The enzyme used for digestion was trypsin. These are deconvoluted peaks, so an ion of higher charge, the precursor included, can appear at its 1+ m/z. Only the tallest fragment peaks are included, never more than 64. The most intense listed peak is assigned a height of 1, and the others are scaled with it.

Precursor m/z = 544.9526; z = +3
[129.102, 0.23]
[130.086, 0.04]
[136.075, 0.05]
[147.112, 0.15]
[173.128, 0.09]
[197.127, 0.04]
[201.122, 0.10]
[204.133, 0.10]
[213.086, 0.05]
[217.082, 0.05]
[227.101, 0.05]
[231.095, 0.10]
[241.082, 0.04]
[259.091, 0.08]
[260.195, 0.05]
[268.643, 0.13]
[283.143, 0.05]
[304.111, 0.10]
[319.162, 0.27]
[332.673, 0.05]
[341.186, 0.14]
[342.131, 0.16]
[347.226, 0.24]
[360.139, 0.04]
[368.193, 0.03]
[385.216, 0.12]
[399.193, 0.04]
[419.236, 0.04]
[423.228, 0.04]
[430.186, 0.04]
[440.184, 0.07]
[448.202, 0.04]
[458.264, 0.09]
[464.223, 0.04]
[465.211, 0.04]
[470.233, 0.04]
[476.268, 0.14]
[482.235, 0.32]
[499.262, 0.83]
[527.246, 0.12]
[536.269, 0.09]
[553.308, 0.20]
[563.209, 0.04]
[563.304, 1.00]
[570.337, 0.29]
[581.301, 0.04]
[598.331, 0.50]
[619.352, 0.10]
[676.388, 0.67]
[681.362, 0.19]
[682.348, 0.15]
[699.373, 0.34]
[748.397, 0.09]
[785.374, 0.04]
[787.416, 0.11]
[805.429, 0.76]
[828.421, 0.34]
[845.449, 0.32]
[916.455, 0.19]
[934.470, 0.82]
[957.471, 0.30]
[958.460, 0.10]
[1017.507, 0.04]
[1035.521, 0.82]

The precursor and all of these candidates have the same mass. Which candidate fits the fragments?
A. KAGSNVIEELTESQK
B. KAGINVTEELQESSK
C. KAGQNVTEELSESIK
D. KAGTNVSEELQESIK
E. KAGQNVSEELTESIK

Candidate C: KAGQNVTEELSESIK. Compare the matched b and y ions: 2 for A, 1 for B, 15 for C, 6 for D and 8 for E.

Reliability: secure
Peak annotations:
129.10	y1-H2O
130.09	y1-NH3
147.11	y1
173.13	int(VT-CO)
201.12	int(VT)
213.09	int(TE-H2O)
217.08	int(SE)
231.10	int(TE)
241.08	int(EE-H2O)
259.09	int(EE)
260.20	y2
304.11	int(SES)
341.19	b7-H2O++
342.13	int(TEE-H2O)
347.23	y3
360.14	int(TEE)
368.19	b4-NH3
385.22	b4
458.26	y4-H2O
470.23	b9-H2O++
476.27	y4
482.24	b5-NH3
499.26	b5
563.30	y5
570.34	a6
581.30	b6-NH3
598.33	b6
676.39	y6
681.36	b7-H2O
682.35	b7-NH3
699.37	b7
787.42	y7-H2O
805.43	y7
828.42	b8
916.46	y8-H2O
934.47	y8
957.47	b9
1017.51	y9-H2O
1035.52	y9